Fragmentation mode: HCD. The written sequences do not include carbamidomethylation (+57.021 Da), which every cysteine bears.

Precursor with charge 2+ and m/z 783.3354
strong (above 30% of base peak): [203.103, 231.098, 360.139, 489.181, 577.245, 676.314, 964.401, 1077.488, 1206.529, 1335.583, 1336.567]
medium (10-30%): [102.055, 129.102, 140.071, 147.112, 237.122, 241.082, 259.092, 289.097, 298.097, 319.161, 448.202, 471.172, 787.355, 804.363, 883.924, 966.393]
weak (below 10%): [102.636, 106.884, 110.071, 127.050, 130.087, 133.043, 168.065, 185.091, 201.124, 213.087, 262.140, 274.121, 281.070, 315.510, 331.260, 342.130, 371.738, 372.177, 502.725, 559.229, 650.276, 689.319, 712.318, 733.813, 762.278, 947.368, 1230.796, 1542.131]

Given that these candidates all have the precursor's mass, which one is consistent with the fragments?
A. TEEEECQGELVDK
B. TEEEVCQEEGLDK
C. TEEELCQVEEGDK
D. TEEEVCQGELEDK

C, i.e. TEEELCQVEEGDK. Matched b and y ions: 8 for A, 8 for B, 13 for C and 8 for D.

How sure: 0.99
Ion assignments: 102.055 is imm E, 129.102 is y1-H2O, 130.087 is y1-NH3, 133.043 is imm C(cam), 147.112 is y1, 203.103 is a2, 213.087 is b2-H2O, 231.098 is b2, 241.082 is internal EE-H2O, 259.092 is internal EE, 262.140 is y2, 274.121 is internal LC, 289.097 is internal CQ, 319.161 is y3, 342.130 is b3-H2O, 360.139 is b3, 372.177 is internal EEL, 448.202 is y4, 471.172 is b4-H2O, 489.181 is b4, 559.229 is y5-H2O, 577.245 is y5, 676.314 is y6, 947.368 is y8-NH3, 964.401 is y8, 1077.488 is y9, 1206.529 is y10, 1335.583 is y11